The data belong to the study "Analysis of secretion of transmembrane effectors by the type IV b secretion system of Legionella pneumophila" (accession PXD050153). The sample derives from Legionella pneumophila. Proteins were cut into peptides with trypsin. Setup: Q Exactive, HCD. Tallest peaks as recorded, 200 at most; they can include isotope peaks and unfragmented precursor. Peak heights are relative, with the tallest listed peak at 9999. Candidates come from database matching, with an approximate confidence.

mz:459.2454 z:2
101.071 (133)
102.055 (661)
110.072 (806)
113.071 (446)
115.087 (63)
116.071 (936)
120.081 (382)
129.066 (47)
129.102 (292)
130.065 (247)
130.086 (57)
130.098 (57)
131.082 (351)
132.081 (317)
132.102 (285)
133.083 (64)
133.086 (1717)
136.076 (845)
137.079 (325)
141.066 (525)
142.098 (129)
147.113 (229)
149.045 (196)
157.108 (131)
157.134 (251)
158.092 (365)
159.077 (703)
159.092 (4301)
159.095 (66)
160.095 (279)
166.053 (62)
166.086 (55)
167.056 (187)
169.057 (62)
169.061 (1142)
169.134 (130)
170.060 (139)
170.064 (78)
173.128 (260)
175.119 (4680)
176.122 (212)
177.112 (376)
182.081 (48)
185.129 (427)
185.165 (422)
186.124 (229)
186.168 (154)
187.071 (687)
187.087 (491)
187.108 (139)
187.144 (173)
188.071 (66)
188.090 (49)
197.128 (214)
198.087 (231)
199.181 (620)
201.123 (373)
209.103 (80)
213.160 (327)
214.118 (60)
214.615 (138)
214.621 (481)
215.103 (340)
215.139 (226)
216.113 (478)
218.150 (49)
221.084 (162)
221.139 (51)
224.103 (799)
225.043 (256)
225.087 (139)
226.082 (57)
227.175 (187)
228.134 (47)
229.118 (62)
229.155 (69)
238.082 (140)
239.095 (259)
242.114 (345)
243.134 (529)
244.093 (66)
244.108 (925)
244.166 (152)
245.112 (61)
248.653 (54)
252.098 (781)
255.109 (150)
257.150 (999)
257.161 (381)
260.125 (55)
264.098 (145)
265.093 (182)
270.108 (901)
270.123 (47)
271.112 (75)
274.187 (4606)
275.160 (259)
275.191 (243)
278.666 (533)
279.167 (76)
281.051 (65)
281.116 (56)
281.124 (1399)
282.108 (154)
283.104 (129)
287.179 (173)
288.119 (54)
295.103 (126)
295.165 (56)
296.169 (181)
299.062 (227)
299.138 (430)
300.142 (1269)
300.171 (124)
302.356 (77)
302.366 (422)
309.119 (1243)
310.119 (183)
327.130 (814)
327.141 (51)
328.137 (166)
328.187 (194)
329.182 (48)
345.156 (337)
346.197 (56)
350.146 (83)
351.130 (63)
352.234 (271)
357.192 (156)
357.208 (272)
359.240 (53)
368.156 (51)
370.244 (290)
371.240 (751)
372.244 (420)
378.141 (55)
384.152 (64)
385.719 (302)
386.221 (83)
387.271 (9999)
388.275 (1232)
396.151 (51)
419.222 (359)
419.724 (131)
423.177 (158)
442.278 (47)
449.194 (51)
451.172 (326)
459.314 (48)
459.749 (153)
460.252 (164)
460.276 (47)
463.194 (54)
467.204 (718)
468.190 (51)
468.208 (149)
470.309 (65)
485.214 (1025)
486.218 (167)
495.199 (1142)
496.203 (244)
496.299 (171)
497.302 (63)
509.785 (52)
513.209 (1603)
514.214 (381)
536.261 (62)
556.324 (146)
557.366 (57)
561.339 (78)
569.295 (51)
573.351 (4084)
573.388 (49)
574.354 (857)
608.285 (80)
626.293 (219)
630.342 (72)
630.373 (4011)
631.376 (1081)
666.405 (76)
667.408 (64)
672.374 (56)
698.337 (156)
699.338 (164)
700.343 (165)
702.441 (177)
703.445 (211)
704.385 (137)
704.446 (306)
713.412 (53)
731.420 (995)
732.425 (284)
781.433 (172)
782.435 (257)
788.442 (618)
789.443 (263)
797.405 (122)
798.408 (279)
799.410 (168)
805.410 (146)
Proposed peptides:
1) EGTGWLVR [0.99]
PTMs: none; Formula: C41H64N12O12; Error: -0.5 ppm; Intensity explained: 58%; Cleavages seen: 7 of 7; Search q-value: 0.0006; Observed mass: 916.476 Da
Assigned peaks: 102.055 a1, 157.108 y1-H2O, 158.092 y1-NH3, 159.077 a2, 159.092 W immonium, 159.095 y1-NH3 13C, 160.095 W immonium 13C, 169.061 b2-H2O, 170.064 b2-H2O 13C, 175.119 y1, 176.122 y1 13C, 185.165 internal-LV-CO, 187.071 b2, 213.160 internal-LV, 216.113 internal-GW-CO, 244.108 internal-GW, 245.112 internal-GW 13C, 257.161 y2-NH3, 260.125 a3, 270.108 b3-H2O, 271.112 b3-H2O 13C, 274.187 y2, 275.191 y2 13C, 278.666 y4-NH3^2+, 279.167 y4-NH3^2+ 13C, 287.179 y4^2+, 288.119 b3, 300.171 internal-WL, 327.130 b4-H2O, 345.156 internal-TGW, 357.192 internal-GWL, 357.208 y6-H2O^2+, 370.244 y3-NH3, 385.719 y7-H2O^2+, 386.221 y7-H2O^2+ 13C, 387.271 y3, 388.275 y3 13C, 513.209 b5-H2O, 514.214 b5-H2O 13C, 556.324 y4-NH3, 573.351 y4, 574.354 y4 13C, 626.293 b6-H2O, 630.373 y5, 631.376 y5 13C, 713.412 y6-H2O, 731.420 y6, 732.425 y6 13C, 788.442 y7, 789.443 y7 13C